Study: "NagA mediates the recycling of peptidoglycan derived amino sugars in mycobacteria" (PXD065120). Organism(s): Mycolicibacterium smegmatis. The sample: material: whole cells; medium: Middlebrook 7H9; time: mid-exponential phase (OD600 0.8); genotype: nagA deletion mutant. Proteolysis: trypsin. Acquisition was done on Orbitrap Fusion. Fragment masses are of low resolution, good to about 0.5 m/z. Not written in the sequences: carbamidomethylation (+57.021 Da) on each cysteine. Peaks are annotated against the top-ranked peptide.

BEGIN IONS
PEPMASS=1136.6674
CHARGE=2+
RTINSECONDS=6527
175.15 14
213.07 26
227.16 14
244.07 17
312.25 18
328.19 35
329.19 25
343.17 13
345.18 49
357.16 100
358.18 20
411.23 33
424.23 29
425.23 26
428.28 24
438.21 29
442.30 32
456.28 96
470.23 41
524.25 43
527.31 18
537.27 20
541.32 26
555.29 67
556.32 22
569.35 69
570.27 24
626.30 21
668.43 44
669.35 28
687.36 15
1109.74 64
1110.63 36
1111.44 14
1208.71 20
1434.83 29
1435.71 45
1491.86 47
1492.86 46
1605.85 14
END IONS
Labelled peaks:
- 175.15: y(1) +R
- 345.18: y(3) +AV
- 687.36: y(7)
- 1109.74: y(11)
- 555.29: y(11)++
- 1208.71: y(12) +V
- 1434.83: y(14) +PE
- 1491.86: y(15) +G
- 357.16: b(4)
- 470.23: b(5) +L
- 569.35: b(6) +V
- 668.43: b(7) +V
- 328.19: y(3)-NH3
- 442.30: a(5)
- 541.32: a(6)
- 358.18: b(4) isotope
- 570.27: b(6) isotope
- 1110.63: y(11) isotope
- 1492.86: y(15) isotope
First choice: IGADLVVIGPEVPLVLGVADAVR - almost certain, 99%
Chemical formula: C104H178N26O30; Error: +0.0 ppm; Cleavages seen: 11 of 22; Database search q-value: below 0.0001; Protein: Phosphoribosylamine--glycine ligase (purD, I7GFT2); Position in protein: 61-83; Measured neutral mass: 2271.320 Da; Residues whose order the peaks leave open: I1-D4, P10-E11, P13-L16, G17-D20, A21-V22